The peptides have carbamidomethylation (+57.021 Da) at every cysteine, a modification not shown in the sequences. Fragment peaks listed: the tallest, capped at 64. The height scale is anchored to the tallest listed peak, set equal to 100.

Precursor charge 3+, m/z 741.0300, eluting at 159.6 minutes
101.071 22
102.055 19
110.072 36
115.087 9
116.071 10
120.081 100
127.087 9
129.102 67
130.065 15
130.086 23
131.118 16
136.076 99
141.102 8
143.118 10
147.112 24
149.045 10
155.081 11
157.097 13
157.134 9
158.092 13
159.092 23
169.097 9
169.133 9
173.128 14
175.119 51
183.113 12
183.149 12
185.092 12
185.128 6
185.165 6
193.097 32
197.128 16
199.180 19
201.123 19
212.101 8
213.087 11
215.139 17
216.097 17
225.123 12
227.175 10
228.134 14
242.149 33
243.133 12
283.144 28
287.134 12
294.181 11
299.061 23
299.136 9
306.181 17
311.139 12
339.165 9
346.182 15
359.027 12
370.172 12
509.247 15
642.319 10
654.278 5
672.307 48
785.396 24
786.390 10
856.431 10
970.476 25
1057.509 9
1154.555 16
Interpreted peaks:
101.071 → immonium Q
102.055 → immonium E
120.081 → immonium F
136.076 → immonium Y
158.092 → y1-17
175.119 → y1
283.144 → a2
287.134 → int(SQA)
299.136 → int(NPS)
311.139 → b2
346.182 → y3
370.172 → a3
509.247 → y4
672.307 → y5
785.396 → y6
856.431 → y7
970.476 → y8
1057.509 → y9
1154.555 → y10
Best hit: FYSQAIELNPSNAIYYGNR picked at isotope +1 (highly likely)
Chemical formula: C101H146N26O31; Monoisotopic mass: 2219.0647 Da; Residues the ladder does not order: F1-Y2, S3-N9, G17-N18

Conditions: Source species: Homo sapiens. The sample: strain: HUVEC (primary human umbilical vein endothelial cells); material: endothelial cells; treatment: interleukin 1-beta; extract: cytoplasmic fraction; method: Q Exactive, data-dependent acquisition, label-free. Cleavage enzyme: trypsin. Peptides were fragmented with HCD.